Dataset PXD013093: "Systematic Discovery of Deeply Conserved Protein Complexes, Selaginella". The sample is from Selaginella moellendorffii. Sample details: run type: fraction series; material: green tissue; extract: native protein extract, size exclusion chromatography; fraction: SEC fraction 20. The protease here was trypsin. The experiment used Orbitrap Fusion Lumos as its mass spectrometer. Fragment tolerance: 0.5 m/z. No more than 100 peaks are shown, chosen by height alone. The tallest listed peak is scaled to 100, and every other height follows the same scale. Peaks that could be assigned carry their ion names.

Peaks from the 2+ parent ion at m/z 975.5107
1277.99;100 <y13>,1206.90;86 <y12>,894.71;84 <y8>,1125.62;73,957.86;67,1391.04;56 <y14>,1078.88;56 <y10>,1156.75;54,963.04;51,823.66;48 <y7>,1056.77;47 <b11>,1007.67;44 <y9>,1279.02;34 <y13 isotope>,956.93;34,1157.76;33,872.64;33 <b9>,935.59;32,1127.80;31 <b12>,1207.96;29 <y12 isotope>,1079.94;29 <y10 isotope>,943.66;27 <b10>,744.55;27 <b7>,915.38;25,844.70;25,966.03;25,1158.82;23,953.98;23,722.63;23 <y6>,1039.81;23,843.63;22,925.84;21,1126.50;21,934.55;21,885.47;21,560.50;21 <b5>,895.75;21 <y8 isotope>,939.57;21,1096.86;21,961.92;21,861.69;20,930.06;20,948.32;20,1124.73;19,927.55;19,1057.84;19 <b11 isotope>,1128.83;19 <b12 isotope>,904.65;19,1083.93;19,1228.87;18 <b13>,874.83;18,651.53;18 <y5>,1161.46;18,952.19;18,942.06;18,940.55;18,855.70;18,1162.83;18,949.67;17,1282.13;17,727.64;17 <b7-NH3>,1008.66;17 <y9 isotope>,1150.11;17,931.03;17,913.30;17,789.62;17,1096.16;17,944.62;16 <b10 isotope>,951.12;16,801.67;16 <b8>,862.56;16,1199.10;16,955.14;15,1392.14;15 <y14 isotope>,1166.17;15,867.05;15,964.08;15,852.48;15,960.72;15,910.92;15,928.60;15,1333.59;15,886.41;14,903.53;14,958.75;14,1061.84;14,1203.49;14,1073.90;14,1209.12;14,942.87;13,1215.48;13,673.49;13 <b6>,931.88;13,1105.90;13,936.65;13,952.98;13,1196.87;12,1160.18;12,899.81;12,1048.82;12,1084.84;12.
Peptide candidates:
- M(ox)VQNAIAGAAIATASEFLR (confidence 99%)
Mods: oxidation on M1; Molecular formula: C84H140N24O27S; Precursor error: +1.4 ppm; Bond coverage: 10 of 18; Source protein: Uncharacterized protein (SELMODRAFT_141946, D8QWX3); Position in protein: 126-144; Protein's organism: Selaginella moellendorffii; Neutral mass: 1949.007 Da